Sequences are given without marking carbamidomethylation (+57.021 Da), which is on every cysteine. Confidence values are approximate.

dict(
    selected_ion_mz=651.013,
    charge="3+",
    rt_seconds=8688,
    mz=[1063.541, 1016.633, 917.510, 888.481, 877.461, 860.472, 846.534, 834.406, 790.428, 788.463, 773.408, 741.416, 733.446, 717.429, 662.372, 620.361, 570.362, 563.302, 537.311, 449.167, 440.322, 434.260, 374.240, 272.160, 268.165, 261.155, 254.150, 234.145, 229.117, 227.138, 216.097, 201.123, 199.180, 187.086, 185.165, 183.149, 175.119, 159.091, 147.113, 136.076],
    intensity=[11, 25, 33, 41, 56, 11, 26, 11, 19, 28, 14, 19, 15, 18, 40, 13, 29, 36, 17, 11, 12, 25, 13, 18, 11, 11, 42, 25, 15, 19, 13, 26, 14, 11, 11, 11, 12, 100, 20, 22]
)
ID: KVLVN(+0.98)GEFWSQVESLSK
Confidence: 95%
Modifications: deamidation on N5
Calculated monoisotopic mass: 1950.0098 Da
Intensity explained: 53%
Source protein: Myosin phosphatase Rho-interacting protein (Mprip, Q5SWZ5)
Peaks accounted for: 159.09 -> Imm-W, 877.46 -> y8, 888.48 -> b8, 662.37 -> y6, 563.30 -> y5, 201.12 -> int SL, 234.15 -> y2, 434.26 -> y4, 147.11 -> y1, 790.43 -> y7, 741.42 -> b7, 229.12 -> int VE, 773.41 -> y7-NH3, 216.10 -> int SQ, 440.32 -> b4, 1063.54 -> y9, 449.17 -> int N(+0.98)GEF

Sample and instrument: Taxon: Mus musculus. Sample conditions: material: whole brain lysate immunoprecipitate; treatment: anti-Gαo IP, GDP; dose: 100 µM nucleotide; extract: gel plug in-gel tryptic digest. Protein digestion was performed with trypsin. Measurements were performed with Q Exactive Plus as the instrument.